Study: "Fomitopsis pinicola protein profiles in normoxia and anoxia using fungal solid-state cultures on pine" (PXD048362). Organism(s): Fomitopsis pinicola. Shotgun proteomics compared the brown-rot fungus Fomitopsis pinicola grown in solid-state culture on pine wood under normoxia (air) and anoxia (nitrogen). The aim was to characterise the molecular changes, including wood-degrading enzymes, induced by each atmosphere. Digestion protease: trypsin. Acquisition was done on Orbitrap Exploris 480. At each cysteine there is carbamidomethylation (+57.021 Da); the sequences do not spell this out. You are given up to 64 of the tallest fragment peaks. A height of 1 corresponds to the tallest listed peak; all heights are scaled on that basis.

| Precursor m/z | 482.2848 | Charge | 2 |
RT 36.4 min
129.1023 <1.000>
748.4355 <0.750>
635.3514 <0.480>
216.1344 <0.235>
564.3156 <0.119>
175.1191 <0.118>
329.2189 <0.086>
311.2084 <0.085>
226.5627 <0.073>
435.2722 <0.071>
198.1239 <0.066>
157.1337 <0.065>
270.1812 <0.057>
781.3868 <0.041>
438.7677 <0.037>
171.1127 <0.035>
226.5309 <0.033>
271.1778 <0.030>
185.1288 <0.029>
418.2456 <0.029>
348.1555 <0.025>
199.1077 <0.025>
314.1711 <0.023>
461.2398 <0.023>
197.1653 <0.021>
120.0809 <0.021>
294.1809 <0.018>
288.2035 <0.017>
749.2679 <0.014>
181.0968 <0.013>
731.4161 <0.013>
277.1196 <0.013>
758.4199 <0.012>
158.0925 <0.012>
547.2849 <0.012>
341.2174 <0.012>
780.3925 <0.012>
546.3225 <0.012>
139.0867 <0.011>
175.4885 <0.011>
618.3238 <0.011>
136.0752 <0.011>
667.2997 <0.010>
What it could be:
1) SKLAEFLR (99%)
Modifications: none
Monoisotopic mass: 962.5549 Da
Mass error: +0.1 ppm
Explained intensity: 63%
Cleavages seen: 7 of 7
Residues whose order the peaks leave open: none
Matched peaks: 120.0809 -> imm. F, 157.1337 -> int(LA-CO), 158.0925 -> y1-NH3, 175.1191 -> y1, 185.1288 -> int(LA), 198.1239 -> b2-H2O, 199.1077 -> b2-NH3, 216.1344 -> b2, 271.1778 -> y2-NH3, 277.1196 -> int(EF), 288.2035 -> y2, 311.2084 -> b3-H2O, 314.1711 -> int(LAE), 329.2189 -> b3, 348.1555 -> int(AEF), 418.2456 -> y3-NH3, 435.2722 -> y3, 438.7677 -> y7++, 461.2398 -> int(LAEF), 547.2849 -> y4-NH3, 564.3156 -> y4, 618.3238 -> y5-NH3, 635.3514 -> y5, 731.4161 -> y6-NH3, 748.4355 -> y6